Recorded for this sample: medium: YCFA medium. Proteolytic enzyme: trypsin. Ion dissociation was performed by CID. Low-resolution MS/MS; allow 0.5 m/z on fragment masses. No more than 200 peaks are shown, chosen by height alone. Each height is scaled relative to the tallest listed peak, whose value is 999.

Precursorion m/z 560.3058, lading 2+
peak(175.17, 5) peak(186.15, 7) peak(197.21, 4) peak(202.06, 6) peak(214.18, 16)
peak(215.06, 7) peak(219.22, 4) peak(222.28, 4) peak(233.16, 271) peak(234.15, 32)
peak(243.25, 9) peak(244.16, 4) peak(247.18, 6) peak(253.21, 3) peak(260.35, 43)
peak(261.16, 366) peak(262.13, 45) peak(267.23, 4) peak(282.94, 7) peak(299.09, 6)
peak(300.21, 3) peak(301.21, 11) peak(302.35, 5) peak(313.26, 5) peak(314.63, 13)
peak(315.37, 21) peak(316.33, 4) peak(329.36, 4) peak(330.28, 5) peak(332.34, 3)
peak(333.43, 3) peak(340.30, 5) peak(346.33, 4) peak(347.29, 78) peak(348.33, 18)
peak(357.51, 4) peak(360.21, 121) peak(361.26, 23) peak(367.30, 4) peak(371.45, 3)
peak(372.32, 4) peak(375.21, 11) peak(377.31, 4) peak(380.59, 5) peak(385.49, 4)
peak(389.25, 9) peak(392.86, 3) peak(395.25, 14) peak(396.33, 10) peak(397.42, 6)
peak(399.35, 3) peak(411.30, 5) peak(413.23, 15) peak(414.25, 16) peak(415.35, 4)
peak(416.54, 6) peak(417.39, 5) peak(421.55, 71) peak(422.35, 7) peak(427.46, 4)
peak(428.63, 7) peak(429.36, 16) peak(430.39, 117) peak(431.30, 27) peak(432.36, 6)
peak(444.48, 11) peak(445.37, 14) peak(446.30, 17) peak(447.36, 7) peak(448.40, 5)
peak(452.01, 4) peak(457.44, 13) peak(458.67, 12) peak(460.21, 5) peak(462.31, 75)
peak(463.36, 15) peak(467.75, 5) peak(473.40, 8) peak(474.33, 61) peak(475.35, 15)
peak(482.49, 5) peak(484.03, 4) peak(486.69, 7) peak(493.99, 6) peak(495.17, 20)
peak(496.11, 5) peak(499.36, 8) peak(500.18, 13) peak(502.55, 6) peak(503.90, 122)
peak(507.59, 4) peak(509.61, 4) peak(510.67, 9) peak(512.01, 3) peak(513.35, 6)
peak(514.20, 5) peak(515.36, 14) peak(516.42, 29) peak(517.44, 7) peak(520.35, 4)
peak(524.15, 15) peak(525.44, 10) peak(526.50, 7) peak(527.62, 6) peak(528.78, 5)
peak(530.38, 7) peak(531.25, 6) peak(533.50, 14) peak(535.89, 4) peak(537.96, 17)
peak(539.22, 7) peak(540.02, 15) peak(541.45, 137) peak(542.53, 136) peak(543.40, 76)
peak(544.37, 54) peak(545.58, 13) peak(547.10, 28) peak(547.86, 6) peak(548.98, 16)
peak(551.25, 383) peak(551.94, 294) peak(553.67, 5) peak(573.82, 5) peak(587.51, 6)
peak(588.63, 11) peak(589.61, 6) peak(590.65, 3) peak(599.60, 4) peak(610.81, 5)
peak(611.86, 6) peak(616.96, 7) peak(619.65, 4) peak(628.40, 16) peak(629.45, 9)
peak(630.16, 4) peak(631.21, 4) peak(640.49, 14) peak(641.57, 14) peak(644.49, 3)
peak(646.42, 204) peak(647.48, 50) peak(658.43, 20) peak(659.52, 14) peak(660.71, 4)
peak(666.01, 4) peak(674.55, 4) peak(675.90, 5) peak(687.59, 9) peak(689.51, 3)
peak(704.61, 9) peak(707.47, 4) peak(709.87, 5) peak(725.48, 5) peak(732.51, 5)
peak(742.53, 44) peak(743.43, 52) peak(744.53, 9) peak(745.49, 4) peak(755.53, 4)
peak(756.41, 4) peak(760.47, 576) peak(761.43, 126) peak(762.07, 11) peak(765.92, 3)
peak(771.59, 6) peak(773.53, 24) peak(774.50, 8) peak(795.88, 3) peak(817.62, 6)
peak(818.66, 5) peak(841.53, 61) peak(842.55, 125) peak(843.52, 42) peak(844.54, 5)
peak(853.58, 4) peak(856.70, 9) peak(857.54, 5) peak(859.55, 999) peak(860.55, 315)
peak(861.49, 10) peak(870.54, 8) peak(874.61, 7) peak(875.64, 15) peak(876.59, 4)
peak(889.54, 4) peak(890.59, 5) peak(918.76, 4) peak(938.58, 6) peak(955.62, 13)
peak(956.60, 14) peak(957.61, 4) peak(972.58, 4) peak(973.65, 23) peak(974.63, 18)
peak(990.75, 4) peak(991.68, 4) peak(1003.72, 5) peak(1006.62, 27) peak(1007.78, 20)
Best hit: LFVNSPN(deam)SIK, very strong, 98%
Elemental formula: C51H82N12O16 | Calculated mass: 1118.5972 Da | Precursor mass error: -0.1 ppm | Share of listed intensity explained: 65% | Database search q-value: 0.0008 | Neutral mass: 1118.597 Da
Matched peaks: 260.35 y2; 347.29 y3; 462.31 y4; 646.42 y6; 760.47 y7; 859.55 y8; 430.39 y8(2+); 1006.62 y9; 503.90 y9(2+); 261.16 b2; 360.21 b3; 474.33 b4; 773.53 b7; 973.65 b9; 541.45 y5-H2O; 742.53 y7-H2O; 743.43 y7-NH3; 841.53 y8-H2O; 233.16 a2; 842.55 b8-H2O or y8-NH3; 551.25 prec-H2O(2+); 361.26 b3 M+1; 463.36 y4 M+1; 475.35 b4 M+1; 647.48 y6 M+1; 744.53 y7-NH3 M+1; 761.43 y7 M+1; 774.50 b7 M+1; 974.63 b9 M+1; 1007.78 y9 M+1